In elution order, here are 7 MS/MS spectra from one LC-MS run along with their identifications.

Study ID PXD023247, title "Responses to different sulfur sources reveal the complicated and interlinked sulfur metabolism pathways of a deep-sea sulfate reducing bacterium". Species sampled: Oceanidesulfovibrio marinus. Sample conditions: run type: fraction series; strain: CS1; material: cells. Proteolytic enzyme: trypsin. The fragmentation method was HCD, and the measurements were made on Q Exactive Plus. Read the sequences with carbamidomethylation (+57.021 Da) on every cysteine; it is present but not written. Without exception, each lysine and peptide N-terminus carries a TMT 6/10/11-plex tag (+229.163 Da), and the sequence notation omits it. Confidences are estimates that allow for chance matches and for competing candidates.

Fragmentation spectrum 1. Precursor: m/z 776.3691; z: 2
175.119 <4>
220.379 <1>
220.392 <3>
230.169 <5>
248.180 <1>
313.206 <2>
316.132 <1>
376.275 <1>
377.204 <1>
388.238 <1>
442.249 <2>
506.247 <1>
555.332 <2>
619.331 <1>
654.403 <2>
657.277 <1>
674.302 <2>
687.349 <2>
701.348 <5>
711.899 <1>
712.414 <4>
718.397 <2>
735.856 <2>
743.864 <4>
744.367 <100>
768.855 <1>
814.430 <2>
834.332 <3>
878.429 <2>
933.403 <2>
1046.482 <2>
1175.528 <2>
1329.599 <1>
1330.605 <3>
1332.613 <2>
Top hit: M[Oxidation]EIVCPNCQR, very likely, 90%
Explained peaks:
175.119 <4> = y1
220.379 <1> = unknown
220.392 <3> = unknown
230.169 <5> = tag ion
248.180 <1> = unknown
313.206 <2> = unknown
316.132 <1> = unknown
376.275 <1> = unknown
377.204 <1> = b1
388.238 <1> = unknown
442.249 <2> = b2-64
506.247 <1> = b2
555.332 <2> = b3-64
619.331 <1> = b3
654.403 <2> = b4-64
657.277 <1> = y5-17
674.302 <2> = y5
687.349 <2> = unknown
701.348 <5> = unknown
711.899 <1> = unknown
712.414 <4> = unknown
718.397 <2> = b4
735.856 <2> = unknown
743.864 <4> = unknown
744.367 <100> = precursor-64^2
768.855 <1> = unknown
814.430 <2> = b5-64
834.332 <3> = y6
878.429 <2> = b5
933.403 <2> = y7
1046.482 <2> = y8
1175.528 <2> = y9
1329.599 <1> = unknown
1330.605 <3> = unknown
1332.613 <2> = unknown

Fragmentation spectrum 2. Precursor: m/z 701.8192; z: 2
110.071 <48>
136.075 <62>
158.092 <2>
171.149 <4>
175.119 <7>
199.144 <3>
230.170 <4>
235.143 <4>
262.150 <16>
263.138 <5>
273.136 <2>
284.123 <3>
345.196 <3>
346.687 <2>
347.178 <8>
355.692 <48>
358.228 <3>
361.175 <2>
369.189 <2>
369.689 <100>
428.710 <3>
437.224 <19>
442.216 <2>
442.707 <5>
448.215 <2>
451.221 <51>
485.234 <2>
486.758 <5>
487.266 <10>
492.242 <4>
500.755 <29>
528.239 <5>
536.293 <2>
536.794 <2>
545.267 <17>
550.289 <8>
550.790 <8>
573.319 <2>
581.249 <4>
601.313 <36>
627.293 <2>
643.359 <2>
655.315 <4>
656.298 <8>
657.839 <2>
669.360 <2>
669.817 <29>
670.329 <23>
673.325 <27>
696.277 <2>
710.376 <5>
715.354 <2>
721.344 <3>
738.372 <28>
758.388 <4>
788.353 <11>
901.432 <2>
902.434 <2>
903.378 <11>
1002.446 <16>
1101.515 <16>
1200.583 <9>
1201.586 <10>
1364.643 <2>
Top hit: NAIDDYCM[Oxidation]R, very likely, 90%
Explained peaks:
110.071 <48> = unknown
136.075 <62> = imm(Y)
158.092 <2> = y1-17
171.149 <4> = unknown
175.119 <7> = y1
199.144 <3> = unknown
230.170 <4> = tag ion
235.143 <4> = unknown
262.150 <16> = unknown
263.138 <5> = unknown
273.136 <2> = unknown
284.123 <3> = unknown
345.196 <3> = unknown
346.687 <2> = unknown
347.178 <8> = unknown
355.692 <48> = unknown
358.228 <3> = unknown
361.175 <2> = unknown
369.189 <2> = unknown
369.689 <100> = unknown
428.710 <3> = unknown
437.224 <19> = unknown
442.216 <2> = unknown
442.707 <5> = unknown
448.215 <2> = unknown
451.221 <51> = unknown
485.234 <2> = unknown
486.758 <5> = unknown
487.266 <10> = unknown
492.242 <4> = unknown
500.755 <29> = unknown
528.239 <5> = unknown
536.293 <2> = unknown
536.794 <2> = unknown
545.267 <17> = unknown
550.289 <8> = unknown
550.790 <8> = unknown
573.319 <2> = unknown
581.249 <4> = y4-64
601.313 <36> = unknown
627.293 <2> = unknown
643.359 <2> = b4
655.315 <4> = unknown
656.298 <8> = unknown
657.839 <2> = unknown
669.360 <2> = unknown
669.817 <29> = precursor-64^2
670.329 <23> = unknown
673.325 <27> = unknown
696.277 <2> = y5-64
710.376 <5> = unknown
715.354 <2> = unknown
721.344 <3> = unknown
738.372 <28> = unknown
758.388 <4> = b5
788.353 <11> = unknown
901.432 <2> = unknown
902.434 <2> = unknown
903.378 <11> = unknown
1002.446 <16> = unknown
1101.515 <16> = unknown
1200.583 <9> = unknown
1201.586 <10> = unknown
1364.643 <2> = unknown
Probably mixed in: QENHYVVVDDQPGESR, 3+, precursor 701.01. Ions: y2 262.15, y4 448.22, y5 545.27, b3 601.31, y6 673.33, b4 738.37, y7 788.35, b5 901.43, y8 903.38, y9 1002.45, y10 1101.52, y11 1200.58

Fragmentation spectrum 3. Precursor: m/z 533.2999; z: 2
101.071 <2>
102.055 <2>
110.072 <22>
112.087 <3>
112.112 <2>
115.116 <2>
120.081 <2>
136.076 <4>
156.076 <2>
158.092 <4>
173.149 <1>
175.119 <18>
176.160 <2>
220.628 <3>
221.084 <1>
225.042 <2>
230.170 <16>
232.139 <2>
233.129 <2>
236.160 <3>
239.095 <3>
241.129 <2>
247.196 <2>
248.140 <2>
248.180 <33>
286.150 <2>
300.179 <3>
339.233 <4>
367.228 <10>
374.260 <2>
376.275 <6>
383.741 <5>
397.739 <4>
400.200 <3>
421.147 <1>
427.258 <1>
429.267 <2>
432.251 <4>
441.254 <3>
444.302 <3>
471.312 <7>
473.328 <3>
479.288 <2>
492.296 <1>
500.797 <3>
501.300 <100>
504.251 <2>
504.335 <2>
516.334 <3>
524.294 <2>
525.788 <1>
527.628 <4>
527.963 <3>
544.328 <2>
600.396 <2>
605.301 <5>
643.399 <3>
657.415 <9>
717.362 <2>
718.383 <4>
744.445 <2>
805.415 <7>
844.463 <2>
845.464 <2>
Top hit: SLNVTM[Oxidation]R, very likely, 90%
Explained peaks:
101.071 <2> = unknown
102.055 <2> = unknown
110.072 <22> = unknown
112.087 <3> = imm(R-17)
112.112 <2> = unknown
115.116 <2> = unknown
120.081 <2> = unknown
136.076 <4> = unknown
156.076 <2> = unknown
158.092 <4> = y1-17
173.149 <1> = unknown
175.119 <18> = y1
176.160 <2> = unknown
220.628 <3> = unknown
221.084 <1> = unknown
225.042 <2> = unknown
230.170 <16> = tag ion
232.139 <2> = unknown
233.129 <2> = unknown
236.160 <3> = unknown
239.095 <3> = unknown
241.129 <2> = unknown
247.196 <2> = unknown
248.140 <2> = unknown
248.180 <33> = unknown
286.150 <2> = unknown
300.179 <3> = unknown
339.233 <4> = unknown
367.228 <10> = unknown
374.260 <2> = unknown
376.275 <6> = unknown
383.741 <5> = unknown
397.739 <4> = unknown
400.200 <3> = unknown
421.147 <1> = unknown
427.258 <1> = unknown
429.267 <2> = unknown
432.251 <4> = unknown
441.254 <3> = unknown
444.302 <3> = unknown
471.312 <7> = unknown
473.328 <3> = unknown
479.288 <2> = unknown
492.296 <1> = unknown
500.797 <3> = unknown
501.300 <100> = precursor-64^2
504.251 <2> = y4-18
504.335 <2> = unknown
516.334 <3> = a3
524.294 <2> = precursor-18^2
525.788 <1> = unknown
527.628 <4> = unknown
527.963 <3> = unknown
544.328 <2> = b3
600.396 <2> = unknown
605.301 <5> = unknown
643.399 <3> = b4
657.415 <9> = unknown
717.362 <2> = unknown
718.383 <4> = unknown
744.445 <2> = b5
805.415 <7> = unknown
844.463 <2> = unknown
845.464 <2> = unknown

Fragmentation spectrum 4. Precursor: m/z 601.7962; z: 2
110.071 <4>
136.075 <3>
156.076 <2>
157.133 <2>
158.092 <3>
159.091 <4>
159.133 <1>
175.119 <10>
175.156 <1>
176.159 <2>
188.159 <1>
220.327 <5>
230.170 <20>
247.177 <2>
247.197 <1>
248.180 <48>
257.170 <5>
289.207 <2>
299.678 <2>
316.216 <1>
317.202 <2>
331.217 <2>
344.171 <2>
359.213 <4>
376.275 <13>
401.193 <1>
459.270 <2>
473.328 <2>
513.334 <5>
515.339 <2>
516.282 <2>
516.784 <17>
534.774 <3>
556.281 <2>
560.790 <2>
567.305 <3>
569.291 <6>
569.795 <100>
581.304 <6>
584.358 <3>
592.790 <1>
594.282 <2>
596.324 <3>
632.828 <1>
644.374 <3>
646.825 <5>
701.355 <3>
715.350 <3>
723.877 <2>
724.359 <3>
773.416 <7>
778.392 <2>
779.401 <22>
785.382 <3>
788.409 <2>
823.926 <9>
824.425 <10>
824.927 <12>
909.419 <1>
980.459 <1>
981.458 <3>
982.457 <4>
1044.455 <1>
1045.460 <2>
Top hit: SYSM[Oxidation]AGWR, very likely, 90%
Explained peaks:
110.071 <4> = unknown
136.075 <3> = imm(Y)
156.076 <2> = unknown
157.133 <2> = unknown
158.092 <3> = y1-17
159.091 <4> = imm(W)
159.133 <1> = unknown
175.119 <10> = y1
175.156 <1> = unknown
176.159 <2> = unknown
188.159 <1> = unknown
220.327 <5> = unknown
230.170 <20> = tag ion
247.177 <2> = unknown
247.197 <1> = unknown
248.180 <48> = unknown
257.170 <5> = unknown
289.207 <2> = a1
299.678 <2> = unknown
316.216 <1> = unknown
317.202 <2> = b1
331.217 <2> = unknown
344.171 <2> = y2-17
359.213 <4> = unknown
376.275 <13> = unknown
401.193 <1> = y3-17
459.270 <2> = unknown
473.328 <2> = unknown
513.334 <5> = unknown
515.339 <2> = unknown
516.282 <2> = unknown
516.784 <17> = unknown
534.774 <3> = unknown
556.281 <2> = unknown
560.790 <2> = unknown
567.305 <3> = b3
569.291 <6> = unknown
569.795 <100> = precursor-64^2
581.304 <6> = unknown
584.358 <3> = unknown
592.790 <1> = precursor-18^2
594.282 <2> = unknown
596.324 <3> = unknown
632.828 <1> = unknown
644.374 <3> = unknown
646.825 <5> = unknown
701.355 <3> = unknown
715.350 <3> = unknown
723.877 <2> = unknown
724.359 <3> = unknown
773.416 <7> = unknown
778.392 <2> = b6-64
779.401 <22> = unknown
785.382 <3> = b5
788.409 <2> = unknown
823.926 <9> = unknown
824.425 <10> = unknown
824.927 <12> = unknown
909.419 <1> = unknown
980.459 <1> = unknown
981.458 <3> = unknown
982.457 <4> = unknown
1044.455 <1> = unknown
1045.460 <2> = unknown

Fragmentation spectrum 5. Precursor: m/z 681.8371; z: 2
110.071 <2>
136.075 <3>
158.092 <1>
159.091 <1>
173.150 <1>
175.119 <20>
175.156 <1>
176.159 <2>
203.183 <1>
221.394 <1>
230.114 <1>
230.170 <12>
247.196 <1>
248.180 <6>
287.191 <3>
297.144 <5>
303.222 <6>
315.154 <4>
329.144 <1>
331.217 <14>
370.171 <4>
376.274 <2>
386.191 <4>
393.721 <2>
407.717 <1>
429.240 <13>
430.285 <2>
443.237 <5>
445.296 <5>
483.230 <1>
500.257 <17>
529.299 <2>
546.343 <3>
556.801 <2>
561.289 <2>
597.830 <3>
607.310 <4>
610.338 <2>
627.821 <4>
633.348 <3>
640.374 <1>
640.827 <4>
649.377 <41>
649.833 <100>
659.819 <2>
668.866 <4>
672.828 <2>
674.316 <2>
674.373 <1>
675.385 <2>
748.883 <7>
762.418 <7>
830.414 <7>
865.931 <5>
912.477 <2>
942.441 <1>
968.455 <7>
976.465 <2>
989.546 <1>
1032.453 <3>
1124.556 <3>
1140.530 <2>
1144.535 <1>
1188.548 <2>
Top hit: TPM[Oxidation]QWSPDR, very likely, 90%
Explained peaks:
110.071 <2> = unknown
136.075 <3> = unknown
158.092 <1> = y1-17
159.091 <1> = imm(W)
173.150 <1> = unknown
175.119 <20> = y1
175.156 <1> = unknown
176.159 <2> = unknown
203.183 <1> = unknown
221.394 <1> = unknown
230.114 <1> = unknown
230.170 <12> = tag ion
247.196 <1> = unknown
248.180 <6> = unknown
287.191 <3> = unknown
297.144 <5> = unknown
303.222 <6> = a1
315.154 <4> = unknown
329.144 <1> = unknown
331.217 <14> = b1
370.171 <4> = y3-17
376.274 <2> = unknown
386.191 <4> = unknown
393.721 <2> = unknown
407.717 <1> = unknown
429.240 <13> = unknown
430.285 <2> = unknown
443.237 <5> = unknown
445.296 <5> = unknown
483.230 <1> = unknown
500.257 <17> = unknown
529.299 <2> = unknown
546.343 <3> = unknown
556.801 <2> = unknown
561.289 <2> = unknown
597.830 <3> = unknown
607.310 <4> = unknown
610.338 <2> = unknown
627.821 <4> = unknown
633.348 <3> = unknown
640.374 <1> = unknown
640.827 <4> = unknown
649.377 <41> = unknown
649.833 <100> = precursor-64^2
659.819 <2> = unknown
668.866 <4> = unknown
672.828 <2> = precursor-18^2
674.316 <2> = unknown
674.373 <1> = unknown
675.385 <2> = unknown
748.883 <7> = unknown
762.418 <7> = unknown
830.414 <7> = unknown
865.931 <5> = unknown
912.477 <2> = b6-64
942.441 <1> = unknown
968.455 <7> = y8-64
976.465 <2> = b6
989.546 <1> = unknown
1032.453 <3> = y8
1124.556 <3> = b8-64
1140.530 <2> = unknown
1144.535 <1> = unknown
1188.548 <2> = b8

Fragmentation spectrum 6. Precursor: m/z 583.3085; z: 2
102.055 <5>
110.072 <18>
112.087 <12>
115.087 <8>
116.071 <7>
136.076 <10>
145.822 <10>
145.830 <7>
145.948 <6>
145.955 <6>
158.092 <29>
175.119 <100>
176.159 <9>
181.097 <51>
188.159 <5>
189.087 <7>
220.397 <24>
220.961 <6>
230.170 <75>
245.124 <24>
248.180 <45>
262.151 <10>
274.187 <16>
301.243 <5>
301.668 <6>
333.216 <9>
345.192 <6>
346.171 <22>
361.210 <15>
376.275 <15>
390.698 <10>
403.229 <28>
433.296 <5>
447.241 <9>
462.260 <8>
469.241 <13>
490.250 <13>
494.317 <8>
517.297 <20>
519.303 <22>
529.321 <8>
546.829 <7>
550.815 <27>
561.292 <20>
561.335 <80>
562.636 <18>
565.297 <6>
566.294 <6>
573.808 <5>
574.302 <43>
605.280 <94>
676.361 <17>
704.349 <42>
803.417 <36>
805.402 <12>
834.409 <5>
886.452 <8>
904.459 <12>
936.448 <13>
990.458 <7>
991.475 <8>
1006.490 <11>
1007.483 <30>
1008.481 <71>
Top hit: MEDVVTSR, near certain, 99%
Explained peaks:
102.055 <5> = imm(E)
110.072 <18> = unknown
112.087 <12> = imm(R-17)
115.087 <8> = unknown
116.071 <7> = unknown
136.076 <10> = unknown
145.822 <10> = unknown
145.830 <7> = unknown
145.948 <6> = unknown
145.955 <6> = unknown
158.092 <29> = y1-17
175.119 <100> = y1
176.159 <9> = unknown
181.097 <51> = unknown
188.159 <5> = unknown
189.087 <7> = int(TS)
220.397 <24> = unknown
220.961 <6> = unknown
230.170 <75> = tag ion
245.124 <24> = y2-17
248.180 <45> = unknown
262.151 <10> = y2
274.187 <16> = unknown
301.243 <5> = unknown
301.668 <6> = unknown
333.216 <9> = a1
345.192 <6> = unknown
346.171 <22> = y3-17
361.210 <15> = b1
376.275 <15> = unknown
390.698 <10> = unknown
403.229 <28> = unknown
433.296 <5> = unknown
447.241 <9> = unknown
462.260 <8> = unknown
469.241 <13> = unknown
490.250 <13> = b2
494.317 <8> = unknown
517.297 <20> = unknown
519.303 <22> = unknown
529.321 <8> = unknown
546.829 <7> = unknown
550.815 <27> = unknown
561.292 <20> = unknown
561.335 <80> = y5
562.636 <18> = unknown
565.297 <6> = unknown
566.294 <6> = unknown
573.808 <5> = unknown
574.302 <43> = precursor-18^2
605.280 <94> = b3
676.361 <17> = y6
704.349 <42> = b4
803.417 <36> = b5
805.402 <12> = y7
834.409 <5> = unknown
886.452 <8> = b6-18
904.459 <12> = b6
936.448 <13> = unknown
990.458 <7> = unknown
991.475 <8> = unknown
1006.490 <11> = unknown
1007.483 <30> = unknown
1008.481 <71> = unknown

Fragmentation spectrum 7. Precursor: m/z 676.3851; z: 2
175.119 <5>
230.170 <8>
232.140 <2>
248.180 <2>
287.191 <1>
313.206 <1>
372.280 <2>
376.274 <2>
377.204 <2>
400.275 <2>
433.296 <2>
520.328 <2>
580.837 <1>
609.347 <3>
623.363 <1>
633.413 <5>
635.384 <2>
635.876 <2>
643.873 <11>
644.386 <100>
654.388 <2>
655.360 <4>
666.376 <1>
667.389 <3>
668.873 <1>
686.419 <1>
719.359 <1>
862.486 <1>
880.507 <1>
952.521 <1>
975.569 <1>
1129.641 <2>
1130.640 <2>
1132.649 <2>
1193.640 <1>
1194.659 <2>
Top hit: M[Oxidation]LNDISGK, very likely, 85% or something else, long shot, 15%
Explained peaks:
175.119 <5> = unknown
230.170 <8> = tag ion
232.140 <2> = unknown
248.180 <2> = unknown
287.191 <1> = unknown
313.206 <1> = unknown
372.280 <2> = unknown
376.274 <2> = y1
377.204 <2> = b1
400.275 <2> = unknown
433.296 <2> = y2
520.328 <2> = y3
580.837 <1> = unknown
609.347 <3> = unknown
623.363 <1> = unknown
633.413 <5> = y4
635.384 <2> = unknown
635.876 <2> = unknown
643.873 <11> = unknown
644.386 <100> = precursor-64^2
654.388 <2> = unknown
655.360 <4> = b4-64
666.376 <1> = unknown
667.389 <3> = unknown
668.873 <1> = unknown
686.419 <1> = unknown
719.359 <1> = b4
862.486 <1> = y6
880.507 <1> = unknown
952.521 <1> = unknown
975.569 <1> = y7
1129.641 <2> = unknown
1130.640 <2> = unknown
1132.649 <2> = unknown
1193.640 <1> = unknown
1194.659 <2> = unknown